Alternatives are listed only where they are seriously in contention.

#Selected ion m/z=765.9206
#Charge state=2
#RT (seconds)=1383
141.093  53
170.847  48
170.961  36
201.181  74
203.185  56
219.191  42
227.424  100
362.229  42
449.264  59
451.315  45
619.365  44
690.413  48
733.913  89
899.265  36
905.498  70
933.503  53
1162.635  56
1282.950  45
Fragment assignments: 451.315 y1 +K[iTRAQ8plex] | 362.229 b1 +[iTRAQ8plex]-G | 449.264 b2 +S | 619.365 b4 +LG | 690.413 b5 +A | 933.503 b8 +GGE | 905.498 a8
Peptide matches:
1. [iTRAQ8plex]-GSLGAGGEM[Oxidation]K[iTRAQ8plex] - 99%
PTMs: an iTRAQ 8-plex tag on the N-terminus, oxidation on M9 and an iTRAQ 8-plex tag on K10 | Chemical formula: C50[13C]14H111N17[15N]2O21S | Error: -4.3 ppm | Intensity explained: 36% | Bonds covered: 6 of 9 | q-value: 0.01 | Protein match: AHNAK nucleoprotein (AHNAK, A0A452EQJ4) | Organism: Capra hircus

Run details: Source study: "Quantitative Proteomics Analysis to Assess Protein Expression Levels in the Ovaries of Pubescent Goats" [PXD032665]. The sample under study is from Capra hircus. Conditions of this sample: strain: Anhui white goat; material: ovary; itraq mix: prepubertal and pubertal ovaries. Enzyme used for proteolysis: trypsin. MS instrument: Q Exactive HF.